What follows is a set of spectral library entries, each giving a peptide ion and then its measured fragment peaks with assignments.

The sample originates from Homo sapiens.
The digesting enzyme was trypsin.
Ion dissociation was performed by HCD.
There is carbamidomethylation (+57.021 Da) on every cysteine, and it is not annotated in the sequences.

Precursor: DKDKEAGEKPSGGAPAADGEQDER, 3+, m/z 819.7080
129.1033	444	?
141.1033	88	int(AP-CO)
157.0984	38	int(PS-CO)
169.0985	120	int(AP)
175.1203	163	y1
184.1096	36	?
185.0936	53	int(PS)
187.0728	33	int(GE)
209.0937	113	?
226.1204	320	b2-H2O
227.1042	33	b2-NH3
240.1362	119	int(APA)
244.1310	233	b2
272.1261	48	?
299.1375	50	int(PSGG)
304.1638	999	y2
341.1484	98	b3-H2O
342.1802	61	?
352.1644	50	?
355.1641	126	int(PAAD)
359.1588	290	b3
370.1748	172	int(PSGGA)
419.1915	38	y3
487.2553	141	b4
498.2716	101	?
501.2540	67	b9 2+
544.2408	645	y10 2+
547.2514	94	y4
549.7795	37	b10 2+
593.2966	39	b11 2+
598.2883	134	b5-H2O
616.2995	106	b5
628.3212	51	?
650.3181	33	b13 2+
671.8389	77	?
676.8318	69	b14-H2O 2+
684.3370	45	?
685.8361	408	b14 2+
728.8240	179	y15 2+
733.3165	362	y6
758.3729	33	?
769.8821	57	b16 2+
781.3741	90	y23 3+
784.3140	41	?
792.8721	59	y16 2+
805.4007	53	b17 2+
813.7140	80	p-H2O 3+
814.0453	138	p-NH3 3+
848.3434	140	y7
862.9145	65	b18 2+
873.4010	108	b8
885.9046	48	y18 2+
919.3813	151	y8
921.4197	94	y19 2+
985.9452	73	y20 2+
990.4193	91	y9
1001.4969	100	b9
1049.9950	51	y21 2+
1077.4927	69	b22 2+
1087.4735	417	y10
1107.5084	60	y22 2+
1272.5564	33	y13
1370.6672	107	b14
1456.6434	76	y15
Assignment confidence: 99%

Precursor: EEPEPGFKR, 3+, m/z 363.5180
110.0716	58	?
114.0915	20	?
120.0811	83	Imm-F
127.0872	11	int(PG-CO)
129.0661	74	?
129.1028	129	?
130.0504	19	?
130.0865	15	?
136.0757	15	?
140.0706	10	?
143.1184	83	?
147.1133	25	?
149.0238	140	?
155.0821	29	int(PG)
160.4171	10	?
166.8325	12	?
167.0818	104	?
175.1195	173	y1
186.3040	11	?
186.3216	11	?
195.0771	239	?
199.0578	153	?
199.1083	454	int(EP-CO)
209.0928	26	int(EP-H2O)
213.0879	188	?
227.0819	23	?
227.1032	401	int(EP)
231.0983	154	a2
232.0032	14	?
241.0829	165	b2-H2O
254.1570	21	y4 2+
259.0927	31	b2
277.4897	570	y7 3+
302.6829	636	y5 2+
303.2156	61	y2
321.5158	14	?
323.9524	14	?
340.1920	23	?
343.9022	16	?
358.1989	294	y6-H2O 2+
367.2040	22	y6 2+
396.7337	86	?
397.7184	61	?
398.1822	19	?
404.9298	16	?
404.9769	23	?
415.7306	191	y7 2+
450.2814	20	y3
452.2502	54	?
461.2552	126	?
471.2479	71	y8-H2O 2+
479.7447	16	?
507.3050	200	y4
508.7763	19	?
587.3331	18	y5-NH3
604.3581	999	y5
620.2854	17	?
733.4000	101	y6
Assignment confidence: 99%

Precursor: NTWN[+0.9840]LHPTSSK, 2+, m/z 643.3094
101.0706	51	?
104.0527	135	?
110.0710	253	Imm-H
119.6790	83	?
129.0647	54	?
129.1017	163	y1-H2O
130.0646	51	?
130.0862	96	y1-NH3
143.0815	98	?
147.1131	162	y1
159.0913	555	Imm-W
161.4161	74	?
171.0767	187	?
187.1063	58	?
188.1026	691	a2
198.0876	101	b2-H2O
199.0711	75	b2-NH3
215.1029	107	?
216.0978	482	b2
216.1153	60	?
230.1664	51	?
234.1468	89	y2
239.1134	80	?
260.1421	128	y5 2+
321.1791	148	y3
342.6094	57	?
346.1454	100	?
357.1579	61	?
366.1804	53	int(N[+0.9840]LH)
371.2056	58	?
422.2330	105	?
493.4980	54	?
501.2747	131	y5-H2O
517.2108	164	b4
519.2762	999	y5
520.2863	178	?
524.2663	78	?
535.7695	92	y9 2+
538.0971	57	?
546.7601	57	?
552.2678	83	?
553.2678	88	?
586.2960	98	y10 2+
587.2657	55	?
592.0401	59	?
600.7906	88	?
601.7729	123	?
618.7975	160	?
634.8101	85	p-NH3 2+
638.3321	90	y6-H2O
649.0908	54	?
653.5063	72	?
656.3326	360	y6
715.9615	55	?
722.5521	50	?
736.5441	54	?
767.3671	100	?
769.4448	187	?
842.4354	262	?
866.4702	89	?
884.4435	573	y8
1070.5656	579	?
1071.5194	292	?
1072.9696	60	?
Assignment confidence: 99%

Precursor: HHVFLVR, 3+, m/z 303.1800
110.0715	177	Imm-H
115.0868	11	?
116.0704	19	?
120.0809	999	Imm-F
123.0548	15	?
124.0684	10	?
134.9926	12	?
138.0660	31	b2 2+
142.0972	53	?
150.9877	64	?
157.1333	12	?
157.3290	10	?
158.0918	73	y1-NH3
173.9987	10	?
175.1187	447	y1
185.1170	109	?
185.1640	80	int(LV-CO)
187.6002	15	b3 2+
196.9652	16	?
202.1072	91	?
213.1595	61	int(LV)
213.9913	15	?
219.1484	30	?
230.9938	13	?
233.1639	69	int(FL-CO)
241.9884	14	?
247.1363	169	?
247.1585	14	?
250.9875	16	?
257.1607	100	y2-NH3
258.0985	319	?
261.1583	32	int(FL)
265.1298	25	?
268.9781	627	?
274.1590	22	?
274.1871	578	y2
275.1248	952	b2
285.0097	329	?
285.0418	31	?
285.1854	14	?
285.2189	26	?
286.0088	79	?
286.9881	17	?
295.0101	18	?
301.0593	13	?
328.1897	15	?
352.2335	25	?
356.1389	27	?
356.1827	748	b3-H2O
370.2419	22	y3-NH3
374.1935	358	b3
387.2708	932	y3
412.1963	99	?
433.9483	16	?
448.9781	14	?
493.2680	20	a4
521.2606	86	b4
534.3394	420	y4
651.9779	16	?
723.4165	17	?
883.3231	16	?
Assignment confidence: 98%

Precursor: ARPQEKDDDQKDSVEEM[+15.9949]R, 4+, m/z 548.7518
102.0547	124	Imm-E
129.1020	999	?
175.1194	153	y1
211.1186	305	b2-NH3
226.1187	92	int(PQ)
228.1454	316	b2
240.1342	214	?
258.1094	145	int(QE)
322.1532	175	y2
387.2004	92	y3-CH4SO
413.2140	233	b7 2+
426.2026	111	?
451.1935	206	y3
453.2556	265	b4
470.5490	159	?
470.7228	162	b8 2+
476.2239	302	b12 3+
495.8960	82	?
497.3174	274	?
499.2269	128	?
505.2274	135	y8 2+
505.5733	115	?
516.2408	482	y4-CH4SO
522.9206	135	?
526.9025	96	?
528.2420	720	b9 2+
528.4996	184	?
528.9254	351	?
532.7509	449	p-CH4SO 4+
533.0014	478	p-CH4SO 4+ M+1
533.5103	97	?
536.7531	199	?
539.2922	140	?
539.7222	105	?
539.7951	194	?
544.4954	134	p-NH3 4+
544.7485	130	p-NH3 4+ M+1
554.3073	160	a5
560.2545	94	y9-H2O 2+
560.7451	115	y9-NH3 2+
568.3550	169	?
580.2386	503	y4
582.3005	414	b5
592.2682	122	b10 2+
595.2859	147	?
600.7805	137	?
615.3051	150	y5-CH4SO
639.3911	280	?
656.3253	138	b11 2+
679.3071	169	y5
702.3372	276	y6-CH4SO
705.3187	86	b12-NH3 2+
709.7951	103	?
713.8328	82	b12 2+
741.8002	173	y12 2+
748.3369	120	y6-H2O
757.3483	135	b13 2+
766.3384	344	y6
767.4501	147	?
817.3660	451	y7-CH4SO
818.3536	114	?
838.4887	131	?
881.3660	278	y7
895.3970	143	?
Assignment confidence: 99%

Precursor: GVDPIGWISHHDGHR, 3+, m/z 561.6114
101.0712	31	?
110.0716	174	Imm-H
120.0811	142	?
129.0662	56	?
129.1025	939	a2
143.1177	22	?
147.1019	21	?
157.0973	474	b2
175.1190	145	y1
183.1494	240	int(PI-CO)
185.0922	118	int(DP-CO)
203.1030	28	?
211.1441	83	int(PI)
213.0877	100	int(DP)
231.0976	22	?
235.1189	25	?
240.0979	67	?
244.1081	31	int(GW)
268.1658	27	int(PIG)
272.1240	157	b3
304.2761	73	?
311.1458	49	y5 2+
326.1715	25	int(DPI)
369.1994	210	y3
379.6768	33	y6 2+
383.1925	70	int(DPIG)
423.1908	84	y7 2+
459.7155	54	?
471.2383	389	y12 3+
479.7345	114	y8 2+
484.2286	92	y4
498.2361	58	?
509.5798	85	y13 3+
550.2660	26	?
555.9417	29	p-NH3 3+
572.7732	130	y9 2+
592.2773	99	y10-H2O 2+
601.2847	999	y10 2+
621.2845	139	y5
657.8262	318	?
662.3708	24	?
697.3461	71	y12-H2O 2+
697.8493	99	y12-H2O 2+ M+1
706.2839	32	?
706.3535	859	y12 2+
721.3083	28	?
725.3674	63	b7
754.8603	57	b14 2+
755.3583	71	y13-NH3 2+
758.3406	76	y6
763.7952	26	?
763.8669	447	y13 2+
774.3646	23	?
778.8224	23	?
802.8721	29	?
811.8932	23	?
821.3715	24	?
827.3676	23	y7-H2O
845.3766	261	y7
918.4216	63	?
958.4587	102	y8
1043.4983	26	?
1044.5050	29	?
1201.5569	90	y10
Assignment confidence: 99%